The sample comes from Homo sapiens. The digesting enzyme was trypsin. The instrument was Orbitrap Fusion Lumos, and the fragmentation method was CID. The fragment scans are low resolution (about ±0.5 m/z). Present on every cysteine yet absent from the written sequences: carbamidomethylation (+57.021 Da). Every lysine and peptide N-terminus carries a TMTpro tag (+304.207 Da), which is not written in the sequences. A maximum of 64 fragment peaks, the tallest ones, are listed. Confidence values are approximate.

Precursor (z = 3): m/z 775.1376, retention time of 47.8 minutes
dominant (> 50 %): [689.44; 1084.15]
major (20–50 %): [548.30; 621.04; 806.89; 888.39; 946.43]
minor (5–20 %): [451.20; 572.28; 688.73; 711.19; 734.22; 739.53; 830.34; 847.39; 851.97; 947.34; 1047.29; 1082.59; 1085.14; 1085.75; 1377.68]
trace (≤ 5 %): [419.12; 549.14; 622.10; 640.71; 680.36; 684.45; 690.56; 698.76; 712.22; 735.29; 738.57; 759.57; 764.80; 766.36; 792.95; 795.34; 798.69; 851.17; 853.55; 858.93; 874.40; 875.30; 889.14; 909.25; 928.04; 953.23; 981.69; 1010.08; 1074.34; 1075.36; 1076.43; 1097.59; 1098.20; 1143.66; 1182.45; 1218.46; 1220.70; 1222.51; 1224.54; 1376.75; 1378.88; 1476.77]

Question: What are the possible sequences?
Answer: NSDIIVPHKYPK
ID confidence: 0.99

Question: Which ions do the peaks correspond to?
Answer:
b1: 419.12
y1: 451.20
y2: 548.30
y2 isotope: 549.14
y4++: 572.28
b3: 621.04
b3 isotope: 622.10
y6++: 689.44
y3: 711.19
y3 isotope: 712.22
b4: 734.22
b4 isotope: 735.29
y8++: 795.34
b9++: 806.89
b5-NH3: 830.34
b5: 847.39
y9++: 851.97
b10++: 888.39
b6: 946.43
b6 isotope: 947.34
y4: 1143.66
y6: 1377.68
y7: 1476.77

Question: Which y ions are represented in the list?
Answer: y1, y2, y3, y4, y6, y7, y8 and y9.

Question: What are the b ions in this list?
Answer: b1, b3, b4, b5, b6, b9 and b10.

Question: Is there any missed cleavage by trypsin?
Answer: n = 1; after K9.

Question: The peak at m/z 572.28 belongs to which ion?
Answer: m/z 572.28 corresponds to y4++, i.e. the last 4 residues (KYPK), charge 2+.